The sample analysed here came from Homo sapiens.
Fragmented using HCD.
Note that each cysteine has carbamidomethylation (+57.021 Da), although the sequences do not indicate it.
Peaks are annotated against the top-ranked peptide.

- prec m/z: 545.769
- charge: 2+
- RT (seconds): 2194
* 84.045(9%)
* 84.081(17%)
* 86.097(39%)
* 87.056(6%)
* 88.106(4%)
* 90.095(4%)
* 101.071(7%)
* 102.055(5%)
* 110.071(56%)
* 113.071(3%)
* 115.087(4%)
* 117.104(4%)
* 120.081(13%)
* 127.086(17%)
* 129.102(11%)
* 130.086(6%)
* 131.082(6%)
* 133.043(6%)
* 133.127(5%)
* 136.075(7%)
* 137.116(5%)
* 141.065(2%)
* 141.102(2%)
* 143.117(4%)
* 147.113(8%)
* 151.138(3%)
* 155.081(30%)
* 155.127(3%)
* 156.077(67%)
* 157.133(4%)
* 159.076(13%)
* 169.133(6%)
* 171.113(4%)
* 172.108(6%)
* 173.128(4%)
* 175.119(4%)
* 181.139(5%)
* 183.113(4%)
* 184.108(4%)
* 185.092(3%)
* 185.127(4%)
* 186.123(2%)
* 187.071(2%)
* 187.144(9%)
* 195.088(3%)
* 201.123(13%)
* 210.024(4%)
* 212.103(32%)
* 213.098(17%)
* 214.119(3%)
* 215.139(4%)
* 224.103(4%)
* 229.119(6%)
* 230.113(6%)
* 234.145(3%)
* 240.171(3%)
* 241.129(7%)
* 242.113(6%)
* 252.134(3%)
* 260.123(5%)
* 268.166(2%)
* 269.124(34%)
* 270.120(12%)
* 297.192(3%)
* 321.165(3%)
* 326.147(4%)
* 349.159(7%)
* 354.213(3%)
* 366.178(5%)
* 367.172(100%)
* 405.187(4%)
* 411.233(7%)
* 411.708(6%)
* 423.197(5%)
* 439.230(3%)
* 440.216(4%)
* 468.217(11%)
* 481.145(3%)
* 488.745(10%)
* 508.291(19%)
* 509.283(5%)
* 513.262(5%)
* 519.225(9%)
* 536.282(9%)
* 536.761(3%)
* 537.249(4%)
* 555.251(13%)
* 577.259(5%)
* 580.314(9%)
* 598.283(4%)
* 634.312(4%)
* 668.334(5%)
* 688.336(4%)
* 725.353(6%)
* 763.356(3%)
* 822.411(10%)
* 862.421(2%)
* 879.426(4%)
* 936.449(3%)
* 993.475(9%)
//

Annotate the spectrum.
* 156.08 = y1
* 213.10 = y2
* 270.12 = y3
* 367.17 = y4
* 468.22 = y5
* 555.25 = y6
* 668.33 = y7
* 725.35 = y8
* 822.41 = y9
* 411.71 = y9^2+
* 879.43 = y10
* 440.22 = y10^2+
* 936.45 = y11
* 993.48 = y12
* 155.08 = b2
* 212.10 = b3
* 269.12 = b4
* 366.18 = b5
* 423.20 = b6
* 536.28 = b7
* 195.09 = y2-H2O
* 349.16 = y4-H2O
* 405.19 = b6-H2O
* 127.09 = a2
* 184.11 = a3
* 241.13 = a4
* 508.29 = a7
* 536.76 = prec-H2O^2+
* 537.25 = prec-NH3^2+
* 143.12 = GL-CO internal
* 171.11 = GL internal
* 173.13 = LS-CO internal
* 183.11 = LS-H2O internal
* 201.12 = LS internal
* 268.17 = PGL internal
* 86.10 = Imm-L/I
* 110.07 = Imm-H

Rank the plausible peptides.
PGGGPGLSTPGGH (99%)

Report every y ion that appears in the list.
y1, y2, y3, y4, y5, y6, y7, y8, y9, y10, y11 and y12.